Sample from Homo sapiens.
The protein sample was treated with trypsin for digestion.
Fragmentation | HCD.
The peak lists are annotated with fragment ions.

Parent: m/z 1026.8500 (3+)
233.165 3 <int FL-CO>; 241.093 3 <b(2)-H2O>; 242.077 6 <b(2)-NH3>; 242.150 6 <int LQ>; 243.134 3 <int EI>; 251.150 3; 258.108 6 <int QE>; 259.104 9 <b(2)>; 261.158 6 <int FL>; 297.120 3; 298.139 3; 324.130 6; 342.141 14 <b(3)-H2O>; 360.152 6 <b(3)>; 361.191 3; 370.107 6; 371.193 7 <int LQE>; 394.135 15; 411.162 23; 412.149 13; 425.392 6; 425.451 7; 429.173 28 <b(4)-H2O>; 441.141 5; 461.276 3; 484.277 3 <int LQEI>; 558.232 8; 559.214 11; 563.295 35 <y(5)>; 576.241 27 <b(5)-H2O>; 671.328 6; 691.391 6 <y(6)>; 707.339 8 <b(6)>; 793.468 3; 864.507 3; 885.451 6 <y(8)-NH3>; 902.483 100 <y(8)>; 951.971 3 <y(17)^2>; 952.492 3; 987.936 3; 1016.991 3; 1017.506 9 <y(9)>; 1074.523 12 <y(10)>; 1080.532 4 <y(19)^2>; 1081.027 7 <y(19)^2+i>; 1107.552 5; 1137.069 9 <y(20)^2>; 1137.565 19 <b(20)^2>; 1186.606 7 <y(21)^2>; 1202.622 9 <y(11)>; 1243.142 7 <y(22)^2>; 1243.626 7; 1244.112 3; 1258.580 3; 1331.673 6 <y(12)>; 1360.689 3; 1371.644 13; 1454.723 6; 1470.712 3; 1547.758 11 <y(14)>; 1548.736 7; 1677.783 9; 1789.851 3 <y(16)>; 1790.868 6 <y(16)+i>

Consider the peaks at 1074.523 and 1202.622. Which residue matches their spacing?
Gap of 128.099 observed, consistent with residue mass 128.095 for lysine (K).

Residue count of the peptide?
Length: 27 residues.

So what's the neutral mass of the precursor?
3077.528 Da; that is (m/z − 1.00728) times 3.

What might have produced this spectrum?
#1 [Carbamyl]-QSTSFLVLQEILESEEKGDPNKPSGFR: 99%

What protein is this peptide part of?
PDZ and LIM domain protein 1 (PDLIM1, O00151), residues 212 to 238.